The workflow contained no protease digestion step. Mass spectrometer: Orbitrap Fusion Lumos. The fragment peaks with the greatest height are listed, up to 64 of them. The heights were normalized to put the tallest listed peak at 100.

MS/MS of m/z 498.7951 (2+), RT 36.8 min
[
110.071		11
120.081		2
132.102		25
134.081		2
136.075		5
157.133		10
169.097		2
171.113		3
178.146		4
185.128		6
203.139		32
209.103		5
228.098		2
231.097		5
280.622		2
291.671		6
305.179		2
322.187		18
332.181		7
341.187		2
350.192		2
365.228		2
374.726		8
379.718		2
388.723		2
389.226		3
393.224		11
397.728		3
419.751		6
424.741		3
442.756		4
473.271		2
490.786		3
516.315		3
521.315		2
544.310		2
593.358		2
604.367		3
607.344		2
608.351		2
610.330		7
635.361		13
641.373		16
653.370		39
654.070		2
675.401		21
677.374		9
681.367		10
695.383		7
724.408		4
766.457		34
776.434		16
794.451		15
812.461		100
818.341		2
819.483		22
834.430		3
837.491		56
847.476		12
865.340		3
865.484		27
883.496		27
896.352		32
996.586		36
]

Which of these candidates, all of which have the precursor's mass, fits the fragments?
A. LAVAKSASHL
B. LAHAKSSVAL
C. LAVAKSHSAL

Candidate B. Matching the b and y ions to the spectrum gives 5 for A, 15 for B and 8 for C.

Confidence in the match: 99%
Fragment matches:
- imm. H, 110.071
- y1, 132.102
- a2, 157.133
- internal-VA, 171.113
- b2, 185.128
- y2, 203.139
- internal-AH, 209.103
- b3, 322.187
- a4, 365.228
- b8-H2O^2, 388.723
- b4, 393.224
- b8^2, 397.728
- b5, 521.315
- y6, 604.367
- b6, 608.351
- y7, 675.401
- b7-H2O, 677.374
- b7, 695.383
- a8, 766.457
- b8-H2O, 776.434
- b8, 794.451
- y8, 812.461
- a9, 837.491
- b9-H2O, 847.476
- b9, 865.484
- y9, 883.496
- precursor, 996.586